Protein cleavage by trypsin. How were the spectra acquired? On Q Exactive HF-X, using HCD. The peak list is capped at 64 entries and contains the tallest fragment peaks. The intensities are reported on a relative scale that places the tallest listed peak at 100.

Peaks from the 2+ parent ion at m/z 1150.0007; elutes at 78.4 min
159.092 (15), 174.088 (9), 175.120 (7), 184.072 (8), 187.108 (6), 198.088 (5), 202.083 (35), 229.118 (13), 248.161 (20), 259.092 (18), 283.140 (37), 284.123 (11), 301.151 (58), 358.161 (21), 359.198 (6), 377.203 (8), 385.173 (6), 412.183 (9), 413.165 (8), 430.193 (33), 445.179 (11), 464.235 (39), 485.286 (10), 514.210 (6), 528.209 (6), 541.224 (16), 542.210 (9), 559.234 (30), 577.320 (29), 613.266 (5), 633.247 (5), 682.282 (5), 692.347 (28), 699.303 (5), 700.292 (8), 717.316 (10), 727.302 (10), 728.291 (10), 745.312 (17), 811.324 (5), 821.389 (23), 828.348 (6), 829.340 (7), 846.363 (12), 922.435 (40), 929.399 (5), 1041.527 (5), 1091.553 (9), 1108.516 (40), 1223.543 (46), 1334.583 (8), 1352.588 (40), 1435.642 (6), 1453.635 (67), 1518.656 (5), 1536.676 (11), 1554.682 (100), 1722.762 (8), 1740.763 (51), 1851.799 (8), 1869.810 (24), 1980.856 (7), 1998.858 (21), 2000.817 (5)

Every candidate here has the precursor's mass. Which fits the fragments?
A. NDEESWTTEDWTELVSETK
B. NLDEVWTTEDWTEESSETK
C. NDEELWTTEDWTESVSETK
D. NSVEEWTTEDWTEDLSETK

Pick D, NSVEEWTTEDWTEDLSETK.

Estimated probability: 99%
Peak assignments: 1554.682 is y13; 1453.635 is y12; 301.151 is b3; 1740.763 is y14; 1223.543 is y10; 922.435 is y8; 1352.588 is y11; 1108.516 is y9; 464.235 is y4; 283.140 is b3-H2O; 202.083 is b2; 430.193 is b4; 559.234 is b5; 577.320 is y5; 692.347 is y6; 1869.810 is y15; 821.389 is y7; 358.161 is VEE internal; 1998.858 is y16; 248.161 is y2; 259.092 is EE internal; 745.312 is b6; 541.224 is b5-H2O; 159.092 is imm. W; 229.118 is VE internal; 846.363 is b7; 1536.676 is y13-H2O; 284.123 is b3-NH3; 727.302 is b6-H2O; 717.316 is a6; 728.291 is b6-NH3; 542.210 is b5-NH3; 174.088 is a2; 412.183 is b4-H2O; 377.203 is y3; 1722.762 is y14-H2O; 1851.799 is y15-H2O; 1334.583 is y11-H2O; 184.072 is b2-H2O; 413.165 is b4-NH3; 829.340 is b7-NH3; 187.108 is SV internal; 828.348 is b7-H2O; 929.399 is b8-H2O